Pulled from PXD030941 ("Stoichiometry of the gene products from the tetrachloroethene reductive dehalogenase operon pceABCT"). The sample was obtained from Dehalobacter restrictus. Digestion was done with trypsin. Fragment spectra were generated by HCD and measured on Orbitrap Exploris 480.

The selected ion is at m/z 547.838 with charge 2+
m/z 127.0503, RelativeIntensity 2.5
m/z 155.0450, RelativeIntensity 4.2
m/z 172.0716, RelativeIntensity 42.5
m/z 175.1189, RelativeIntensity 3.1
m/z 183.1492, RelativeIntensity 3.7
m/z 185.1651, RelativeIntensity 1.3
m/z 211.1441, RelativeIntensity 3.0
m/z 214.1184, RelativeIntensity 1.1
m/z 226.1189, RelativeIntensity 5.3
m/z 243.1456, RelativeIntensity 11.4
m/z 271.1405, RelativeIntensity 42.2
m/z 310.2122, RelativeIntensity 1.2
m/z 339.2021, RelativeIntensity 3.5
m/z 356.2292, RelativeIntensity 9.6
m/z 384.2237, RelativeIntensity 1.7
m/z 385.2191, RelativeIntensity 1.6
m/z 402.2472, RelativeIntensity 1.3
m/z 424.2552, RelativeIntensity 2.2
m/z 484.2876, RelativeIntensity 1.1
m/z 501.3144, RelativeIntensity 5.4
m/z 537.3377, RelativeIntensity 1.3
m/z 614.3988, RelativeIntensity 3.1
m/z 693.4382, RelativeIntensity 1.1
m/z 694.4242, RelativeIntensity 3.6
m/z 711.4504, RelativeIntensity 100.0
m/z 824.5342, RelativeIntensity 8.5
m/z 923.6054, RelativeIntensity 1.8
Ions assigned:
mz,ion
175.1189,y1
402.2472,y3
501.3144,y4
614.3988,y5
711.4504,y6
356.2292,y6^2
824.5342,y7
923.6054,y8
172.0716,b2
271.1405,b3
384.2237,b4
385.2191,y3-NH3
484.2876,y4-NH3
694.4242,y6-NH3
155.0450,b2-NH3
243.1456,a3
183.1492,int IP-CO
211.1441,int IP
214.1184,int NV
310.2122,int VIP
424.2552,int NVIP
537.3377,int PIVNL
Potential peptides:
#1 GNVIPIVNLR	0.99
PTMs: none; Share of listed intensity explained: 95%; Cleavages seen: 7 of 9; From protein: Chemotaxis protein CheW (GQ588_11655, A0A857DJZ3); Protein positions: 50-59; Precursor neutral mass: 1093.661 Da; Order not shown by the fragments: G1-N2, N8-L9